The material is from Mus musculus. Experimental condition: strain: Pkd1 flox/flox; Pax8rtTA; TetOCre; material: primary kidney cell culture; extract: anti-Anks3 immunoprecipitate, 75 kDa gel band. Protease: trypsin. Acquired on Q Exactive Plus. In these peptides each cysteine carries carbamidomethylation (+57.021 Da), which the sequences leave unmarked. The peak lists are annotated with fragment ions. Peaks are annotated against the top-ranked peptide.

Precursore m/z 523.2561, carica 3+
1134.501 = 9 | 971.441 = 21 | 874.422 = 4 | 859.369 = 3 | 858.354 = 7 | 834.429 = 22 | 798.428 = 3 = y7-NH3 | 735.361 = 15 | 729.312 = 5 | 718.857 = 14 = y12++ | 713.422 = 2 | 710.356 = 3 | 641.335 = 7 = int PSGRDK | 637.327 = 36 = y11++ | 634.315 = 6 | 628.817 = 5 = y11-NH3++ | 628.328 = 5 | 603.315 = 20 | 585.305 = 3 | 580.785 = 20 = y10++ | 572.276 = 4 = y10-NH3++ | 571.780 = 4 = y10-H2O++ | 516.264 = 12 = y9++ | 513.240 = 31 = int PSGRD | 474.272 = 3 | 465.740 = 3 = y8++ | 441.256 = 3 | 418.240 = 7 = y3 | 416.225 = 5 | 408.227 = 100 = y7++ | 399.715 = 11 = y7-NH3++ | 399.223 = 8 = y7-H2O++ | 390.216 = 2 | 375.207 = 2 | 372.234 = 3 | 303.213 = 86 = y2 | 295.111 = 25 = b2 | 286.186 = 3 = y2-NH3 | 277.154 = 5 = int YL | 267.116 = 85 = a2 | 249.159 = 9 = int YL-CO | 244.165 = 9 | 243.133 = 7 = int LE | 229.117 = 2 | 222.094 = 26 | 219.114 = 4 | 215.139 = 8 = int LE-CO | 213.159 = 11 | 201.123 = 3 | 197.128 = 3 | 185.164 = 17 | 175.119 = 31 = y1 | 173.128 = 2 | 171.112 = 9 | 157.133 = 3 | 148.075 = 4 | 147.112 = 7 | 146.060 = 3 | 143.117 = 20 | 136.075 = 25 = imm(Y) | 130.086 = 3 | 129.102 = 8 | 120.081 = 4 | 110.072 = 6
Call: MYLETDPSGRDKR (confidence 99%)
PTMs: none
Formula: C65H106N20O23S
Precursor error: +0.3 ppm
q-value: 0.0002